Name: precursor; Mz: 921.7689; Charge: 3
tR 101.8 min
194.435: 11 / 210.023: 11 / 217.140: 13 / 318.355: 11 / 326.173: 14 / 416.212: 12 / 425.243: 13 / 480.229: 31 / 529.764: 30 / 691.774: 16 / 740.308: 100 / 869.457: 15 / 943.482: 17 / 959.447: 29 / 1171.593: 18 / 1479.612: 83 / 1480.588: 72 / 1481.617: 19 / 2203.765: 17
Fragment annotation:
691.77  y12++
1479.61  y13+
740.31  y13++
959.45  b9+
1171.59  b11+
Peptide candidates: {"NM[+15.9949]GTTLPVEVLIPPGDEGETEFC[+57.0215]NK": "about even"}
Precursor neutral mass: 2762.285 Da

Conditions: The sample is from Saccharomyces cerevisiae. Conditions of this sample: treatment: anti-FLAG pull-down (bait Xrn1-FLAG); extract: SDS-PAGE in-gel tryptic digest. Proteolytic enzyme: trypsin. Note that the data were acquired on Q Exactive with HCD fragmentation.